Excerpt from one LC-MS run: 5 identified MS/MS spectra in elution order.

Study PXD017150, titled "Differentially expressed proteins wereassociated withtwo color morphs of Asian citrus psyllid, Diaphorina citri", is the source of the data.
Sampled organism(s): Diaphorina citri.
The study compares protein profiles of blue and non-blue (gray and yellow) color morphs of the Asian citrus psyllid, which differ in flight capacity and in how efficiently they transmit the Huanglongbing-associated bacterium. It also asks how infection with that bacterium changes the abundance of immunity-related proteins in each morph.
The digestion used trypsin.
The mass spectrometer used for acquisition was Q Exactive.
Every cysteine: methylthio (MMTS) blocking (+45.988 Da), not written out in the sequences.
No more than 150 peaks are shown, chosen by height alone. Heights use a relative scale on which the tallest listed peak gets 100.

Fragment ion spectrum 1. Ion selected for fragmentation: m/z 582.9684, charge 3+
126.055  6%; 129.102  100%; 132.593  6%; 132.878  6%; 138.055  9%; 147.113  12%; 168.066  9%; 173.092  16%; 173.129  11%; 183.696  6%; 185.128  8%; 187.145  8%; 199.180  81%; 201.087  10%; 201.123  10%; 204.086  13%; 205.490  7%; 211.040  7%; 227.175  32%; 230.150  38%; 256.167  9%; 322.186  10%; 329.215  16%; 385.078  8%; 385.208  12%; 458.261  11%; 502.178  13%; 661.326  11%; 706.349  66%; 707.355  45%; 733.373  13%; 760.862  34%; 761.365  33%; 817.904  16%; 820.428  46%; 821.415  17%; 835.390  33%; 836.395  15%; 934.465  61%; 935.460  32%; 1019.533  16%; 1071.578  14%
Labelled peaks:
129.102	y1-H2O
147.113	y1
199.180	a2
227.175	b2
733.373	y6
760.862	y14++
761.365	y14++ M+1
820.428	y7
1019.533	y9
Top hit: LLAEDADAKSDEVSRK
P(correct): 0.90
Mods: none
Theoretical neutral mass: 1745.8796 Da
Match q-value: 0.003
Protein's organism: Diaphorina citri
Likely also present: TKVEPASEFR (2+), giving b2 230.150, y2 322.186, b4 458.261, y6 706.349, y7 835.390, y8 934.465

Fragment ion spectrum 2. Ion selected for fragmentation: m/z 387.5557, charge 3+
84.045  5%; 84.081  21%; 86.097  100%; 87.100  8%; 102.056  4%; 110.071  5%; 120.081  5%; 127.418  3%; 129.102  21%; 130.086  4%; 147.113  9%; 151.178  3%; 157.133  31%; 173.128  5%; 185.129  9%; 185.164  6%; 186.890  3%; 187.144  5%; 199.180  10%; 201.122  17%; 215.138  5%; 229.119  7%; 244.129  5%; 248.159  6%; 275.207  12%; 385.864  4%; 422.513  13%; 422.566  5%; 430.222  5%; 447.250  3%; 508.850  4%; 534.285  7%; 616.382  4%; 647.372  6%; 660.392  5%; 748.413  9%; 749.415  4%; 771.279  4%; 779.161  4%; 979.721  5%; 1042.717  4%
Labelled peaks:
84.045	immonium E-H2O
84.081	immonium K-NH3
86.097	immonium L/I
87.100	immonium L/I M+1
102.056	immonium E
129.102	y1-H2O
130.086	y1-NH3
147.113	y1
157.133	a2
173.128	int LS-CO
185.129	b2
187.144	int TL-CO
201.122	int LS
215.138	int TL
229.119	int VE
244.129	int DK
275.207	y2
430.222	y4-NH3
447.250	y4
534.285	y5
647.372	y6
748.413	y7
749.415	y7 M+1
Top hit: ALVETLSGDKK
P(correct): 0.99
Mods: none
Theoretical neutral mass: 1159.6449 Da
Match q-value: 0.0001

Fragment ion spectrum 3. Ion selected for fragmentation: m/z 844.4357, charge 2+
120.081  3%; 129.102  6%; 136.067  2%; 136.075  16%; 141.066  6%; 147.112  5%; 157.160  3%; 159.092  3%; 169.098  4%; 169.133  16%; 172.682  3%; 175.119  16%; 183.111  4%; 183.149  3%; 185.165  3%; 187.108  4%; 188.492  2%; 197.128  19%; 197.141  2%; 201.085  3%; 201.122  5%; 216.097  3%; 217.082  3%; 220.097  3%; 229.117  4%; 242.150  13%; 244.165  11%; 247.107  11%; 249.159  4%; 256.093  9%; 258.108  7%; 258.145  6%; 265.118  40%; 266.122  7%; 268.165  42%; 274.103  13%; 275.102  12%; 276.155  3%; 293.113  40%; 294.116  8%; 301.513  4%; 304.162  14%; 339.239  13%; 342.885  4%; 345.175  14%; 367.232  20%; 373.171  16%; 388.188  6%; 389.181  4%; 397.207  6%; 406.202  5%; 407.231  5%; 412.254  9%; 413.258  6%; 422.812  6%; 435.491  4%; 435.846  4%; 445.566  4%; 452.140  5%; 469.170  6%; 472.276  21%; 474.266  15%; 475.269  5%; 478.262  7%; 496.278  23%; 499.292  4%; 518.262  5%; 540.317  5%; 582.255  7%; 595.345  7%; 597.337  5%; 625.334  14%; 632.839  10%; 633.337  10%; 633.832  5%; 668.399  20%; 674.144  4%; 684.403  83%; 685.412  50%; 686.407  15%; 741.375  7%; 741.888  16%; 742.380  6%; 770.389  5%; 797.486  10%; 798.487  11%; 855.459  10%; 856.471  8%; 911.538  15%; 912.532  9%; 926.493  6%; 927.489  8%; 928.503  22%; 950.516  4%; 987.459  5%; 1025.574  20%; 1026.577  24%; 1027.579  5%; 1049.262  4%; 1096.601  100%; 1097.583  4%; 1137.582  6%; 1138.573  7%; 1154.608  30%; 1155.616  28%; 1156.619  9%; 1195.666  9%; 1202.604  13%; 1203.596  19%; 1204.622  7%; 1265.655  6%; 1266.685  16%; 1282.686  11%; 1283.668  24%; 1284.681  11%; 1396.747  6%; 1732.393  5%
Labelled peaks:
136.075	immonium Y
175.119	y1
265.118	a2
266.122	a2 M+1
268.165	int PLG
275.102	b2-H2O
293.113	b2
294.116	b2 M+1
304.162	y2
388.188	b3-H2O
406.202	b3
474.266	y4
475.269	y4 M+1
632.839	y11-H2O++
633.337	y11-H2O++ M+1
684.403	y6
685.412	y6 M+1
797.486	y7
911.538	y8
1025.574	y9
1026.577	y9 M+1
1027.579	y9 M+2
1137.582	y10-NH3
1154.608	y10
1155.616	y10 M+1
1156.619	y10 M+2
1265.655	y11-NH3
1282.686	y11
Top hit: EYIQENNLPLGLER
P(correct): 0.99
Mods: none
Theoretical neutral mass: 1686.8577 Da
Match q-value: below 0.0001
Protein's organism: Diaphorina citri

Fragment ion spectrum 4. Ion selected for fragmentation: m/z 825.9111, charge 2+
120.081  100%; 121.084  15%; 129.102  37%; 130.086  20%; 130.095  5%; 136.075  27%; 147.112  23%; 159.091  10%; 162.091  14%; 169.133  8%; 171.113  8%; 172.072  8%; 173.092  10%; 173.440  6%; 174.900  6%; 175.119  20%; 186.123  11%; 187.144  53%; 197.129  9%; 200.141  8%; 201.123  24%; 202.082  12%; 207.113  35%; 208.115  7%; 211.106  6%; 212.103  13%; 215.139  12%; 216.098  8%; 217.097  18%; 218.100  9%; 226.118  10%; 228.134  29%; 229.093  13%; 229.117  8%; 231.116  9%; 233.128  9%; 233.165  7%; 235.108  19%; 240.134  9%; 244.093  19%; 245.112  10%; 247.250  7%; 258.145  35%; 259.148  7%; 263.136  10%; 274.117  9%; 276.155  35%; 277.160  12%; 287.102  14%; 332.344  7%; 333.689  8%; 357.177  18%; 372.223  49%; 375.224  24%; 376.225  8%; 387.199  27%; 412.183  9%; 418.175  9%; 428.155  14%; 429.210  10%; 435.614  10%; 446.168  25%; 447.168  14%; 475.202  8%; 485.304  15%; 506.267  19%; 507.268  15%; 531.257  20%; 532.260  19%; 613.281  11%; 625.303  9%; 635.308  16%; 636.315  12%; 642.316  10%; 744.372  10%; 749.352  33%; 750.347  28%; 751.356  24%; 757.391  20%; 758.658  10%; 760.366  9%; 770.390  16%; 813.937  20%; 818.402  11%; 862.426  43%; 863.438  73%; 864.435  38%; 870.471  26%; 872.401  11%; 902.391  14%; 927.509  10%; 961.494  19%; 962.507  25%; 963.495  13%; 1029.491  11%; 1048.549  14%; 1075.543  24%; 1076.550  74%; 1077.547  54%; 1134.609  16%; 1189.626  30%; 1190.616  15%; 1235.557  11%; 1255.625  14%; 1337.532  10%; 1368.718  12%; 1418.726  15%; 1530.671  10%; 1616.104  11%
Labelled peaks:
120.081	immonium F
121.084	immonium F M+1
129.102	y1-H2O
130.086	y1-NH3
147.112	y1
202.082	int SGG
207.113	a2
208.115	a2 M+1
217.097	b2-H2O
229.093	int GGN
235.108	b2
258.145	y2-H2O
259.148	y2-H2O M+1
274.117	b3-H2O
276.155	y2
277.160	y2 M+1
357.177	int LNE
375.224	y3
376.225	y3 M+1
446.168	b5-NH3
447.168	b5-NH3 M+1
506.267	y4
635.308	y5
636.315	y5 M+1
749.352	y6
862.426	y7
961.494	y8
1075.543	y9
Top hit: FSGGNLNVLNEMVEK
P(correct): 0.99
Mods: none
Theoretical neutral mass: 1649.8083 Da
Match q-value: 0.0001
Protein's organism: Diaphorina citri

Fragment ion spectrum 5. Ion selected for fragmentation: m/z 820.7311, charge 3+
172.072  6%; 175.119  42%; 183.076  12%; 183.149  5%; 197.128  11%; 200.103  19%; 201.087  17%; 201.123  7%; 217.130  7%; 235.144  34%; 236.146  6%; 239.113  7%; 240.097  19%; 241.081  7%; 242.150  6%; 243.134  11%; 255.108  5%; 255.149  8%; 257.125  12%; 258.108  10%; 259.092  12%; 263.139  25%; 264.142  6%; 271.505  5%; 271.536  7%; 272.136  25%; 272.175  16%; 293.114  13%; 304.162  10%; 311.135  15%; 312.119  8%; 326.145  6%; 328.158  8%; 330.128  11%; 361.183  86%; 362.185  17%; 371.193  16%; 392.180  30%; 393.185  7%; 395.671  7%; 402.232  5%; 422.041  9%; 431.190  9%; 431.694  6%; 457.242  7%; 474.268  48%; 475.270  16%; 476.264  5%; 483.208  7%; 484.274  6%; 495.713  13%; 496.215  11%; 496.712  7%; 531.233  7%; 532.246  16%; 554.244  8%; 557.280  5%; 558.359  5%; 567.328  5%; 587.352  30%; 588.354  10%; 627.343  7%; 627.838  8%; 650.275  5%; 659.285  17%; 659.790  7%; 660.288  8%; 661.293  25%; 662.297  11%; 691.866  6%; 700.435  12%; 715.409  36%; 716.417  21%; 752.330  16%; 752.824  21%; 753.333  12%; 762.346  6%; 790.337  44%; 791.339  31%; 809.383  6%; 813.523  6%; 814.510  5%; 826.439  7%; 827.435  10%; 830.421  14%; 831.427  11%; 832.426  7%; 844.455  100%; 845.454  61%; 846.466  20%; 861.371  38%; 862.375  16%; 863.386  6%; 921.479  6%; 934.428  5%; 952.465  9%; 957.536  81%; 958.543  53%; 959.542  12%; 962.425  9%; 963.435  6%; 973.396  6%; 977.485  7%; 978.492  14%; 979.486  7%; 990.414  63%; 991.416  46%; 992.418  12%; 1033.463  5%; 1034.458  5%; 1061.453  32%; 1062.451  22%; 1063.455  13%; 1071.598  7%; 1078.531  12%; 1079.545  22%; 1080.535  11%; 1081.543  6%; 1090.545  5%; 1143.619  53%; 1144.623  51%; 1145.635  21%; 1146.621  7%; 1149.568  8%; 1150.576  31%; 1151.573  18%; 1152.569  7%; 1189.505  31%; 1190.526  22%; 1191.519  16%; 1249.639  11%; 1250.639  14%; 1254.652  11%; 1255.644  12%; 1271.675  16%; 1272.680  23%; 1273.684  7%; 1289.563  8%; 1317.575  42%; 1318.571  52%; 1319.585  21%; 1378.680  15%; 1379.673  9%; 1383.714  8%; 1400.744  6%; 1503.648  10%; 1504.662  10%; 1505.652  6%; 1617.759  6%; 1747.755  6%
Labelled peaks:
175.119	y1
183.076	int EA-H2O
200.103	int AQ
201.087	int EA
240.097	int EQ-H2O
241.081	int EE-H2O
242.150	int QI
243.134	int IE
255.108	b2-NH3
257.125	int QQ
258.108	int EQ
259.092	int EE
272.136	b2
293.114	int YE
304.162	y2
312.119	int EEA-H2O
330.128	int EEA
361.183	y3
362.185	y3 M+1
371.193	int IEQ
395.671	b6++
431.190	b7++
431.694	b7++ M+1
457.242	y4-NH3
474.268	y4
475.270	y4 M+1
484.274	int IEQI
495.713	b8++
496.215	b8++ M+1
496.712	b8++ M+2
531.233	b9++
532.246	b4
587.352	y5
588.354	y5 M+1
627.343	y10-H2O++
650.275	b11-H2O++
659.285	b11++
659.790	b11++ M+1
660.288	b11++ M+2
661.293	b5
662.297	b5 M+1
715.409	y6
716.417	y6 M+1
752.330	b12++
752.824	b12++ M+1
753.333	b12++ M+2
762.346	a6
790.337	b6
791.339	b6 M+1
826.439	y7-H2O
827.435	y7-NH3
844.455	y7
845.454	y7 M+1
861.371	b7
862.375	b7 M+1
863.386	b7 M+2
957.536	y8
958.543	y8 M+1
959.542	y8 M+2
962.425	a8
963.435	a8 M+1
973.396	b8-NH3
990.414	b8
991.416	b8 M+1
992.418	b8 M+2
1033.463	a9
1034.458	a9 M+1
1061.453	b9
1062.451	b9 M+1
1063.455	b9 M+2
1143.619	y9
1144.623	y9 M+1
1145.635	y9 M+2
1189.505	b10
1254.652	y10-NH3
1271.675	y10
1272.680	y10 M+1
1273.684	y10 M+2
1317.575	b11
1318.571	b11 M+1
1319.585	b11 M+2
1503.648	b12
1504.662	b12 M+1
Top hit: RDPYEEAEAQQWIEQIIGER
P(correct): 0.99
Mods: none
Theoretical neutral mass: 2459.1717 Da
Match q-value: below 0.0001